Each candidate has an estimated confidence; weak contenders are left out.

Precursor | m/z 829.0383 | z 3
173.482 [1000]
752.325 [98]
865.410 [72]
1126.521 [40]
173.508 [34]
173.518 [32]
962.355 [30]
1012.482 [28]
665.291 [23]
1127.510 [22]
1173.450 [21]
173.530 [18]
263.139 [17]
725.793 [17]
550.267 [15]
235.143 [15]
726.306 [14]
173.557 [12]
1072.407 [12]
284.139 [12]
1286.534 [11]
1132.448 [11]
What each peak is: 550.267 y4 | 665.291 y5 | 752.325 y6 | 865.410 y7 | 1012.482 y8 | 1126.521 y9
Sequence: GLPWSC[Carboxymethyl]SVEDVQNFLSDC[Carboxymethyl]TIR
Assignment confidence: probable, 90%
Modifications: carboxymethylation on C6 and carboxymethylation on C18 | Calculated mass: 2484.0937 Da | Precursor mass error: -0.3 ppm | Matched intensity: 18% | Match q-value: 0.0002

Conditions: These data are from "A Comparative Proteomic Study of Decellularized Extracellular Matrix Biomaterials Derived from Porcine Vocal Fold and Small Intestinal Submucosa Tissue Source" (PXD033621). The origin of the sample is Sus scrofa. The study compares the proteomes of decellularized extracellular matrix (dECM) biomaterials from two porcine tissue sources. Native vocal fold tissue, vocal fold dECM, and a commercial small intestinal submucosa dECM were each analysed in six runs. The sample: material: vocal fold; treatment: decellularized. The digestion used trypsin. Data were collected on Orbitrap Fusion.